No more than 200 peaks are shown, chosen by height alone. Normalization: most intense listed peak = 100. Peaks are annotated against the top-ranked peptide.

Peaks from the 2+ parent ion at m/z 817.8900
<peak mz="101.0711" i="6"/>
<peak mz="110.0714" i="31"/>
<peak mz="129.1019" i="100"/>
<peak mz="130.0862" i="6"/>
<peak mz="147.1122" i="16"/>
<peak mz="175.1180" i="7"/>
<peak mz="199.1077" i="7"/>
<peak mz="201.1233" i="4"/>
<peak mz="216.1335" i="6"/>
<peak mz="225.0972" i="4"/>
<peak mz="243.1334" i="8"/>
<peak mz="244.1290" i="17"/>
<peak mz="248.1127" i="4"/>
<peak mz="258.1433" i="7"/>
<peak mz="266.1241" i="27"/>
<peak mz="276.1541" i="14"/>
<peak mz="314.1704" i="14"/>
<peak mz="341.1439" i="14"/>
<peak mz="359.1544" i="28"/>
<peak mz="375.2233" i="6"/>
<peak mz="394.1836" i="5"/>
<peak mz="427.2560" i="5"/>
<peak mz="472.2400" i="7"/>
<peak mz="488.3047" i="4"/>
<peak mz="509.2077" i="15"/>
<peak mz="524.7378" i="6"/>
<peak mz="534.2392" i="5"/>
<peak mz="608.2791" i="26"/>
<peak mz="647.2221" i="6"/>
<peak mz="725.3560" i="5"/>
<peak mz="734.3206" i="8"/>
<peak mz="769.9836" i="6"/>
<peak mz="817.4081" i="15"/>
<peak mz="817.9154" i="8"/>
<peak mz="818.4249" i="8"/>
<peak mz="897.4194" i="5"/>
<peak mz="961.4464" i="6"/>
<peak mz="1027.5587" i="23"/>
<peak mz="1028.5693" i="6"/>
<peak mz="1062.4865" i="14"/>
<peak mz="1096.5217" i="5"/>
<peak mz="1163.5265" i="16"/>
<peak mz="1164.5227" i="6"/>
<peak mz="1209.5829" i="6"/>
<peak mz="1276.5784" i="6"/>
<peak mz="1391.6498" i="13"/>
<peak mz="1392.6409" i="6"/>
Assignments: 147.1122 (y1); 276.1541 (y2); 534.2392 (y4); 734.3206 (y6); 961.4464 (y8); 1062.4865 (y9); 1163.5265 (y10); 1391.6498 (y12); 244.1290 (b2); 359.1544 (b3); 472.2400 (b4); 130.0862 (y1-NH3); 258.1433 (y2-H2O); 341.1439 (b3-H2O); 129.1019 (a1); 216.1335 (a2); 314.1704 (internal-LAE); 1164.5227 (y10+i)
Proposed peptides: {"(cam)-VSDLTTNLAEEEEK": 0.65}
Precursor neutral mass: 1633.765 Da

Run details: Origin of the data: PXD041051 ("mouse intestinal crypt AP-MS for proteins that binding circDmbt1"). Sample: Mus musculus. Conditions of this sample: material: intestinal crypt protein extract; treatment: control RNA probe pull-down; extract: biotin RNA probe pull-down eluate. The peptides result from digestion with trypsin. Setup: Q Exactive, HCD.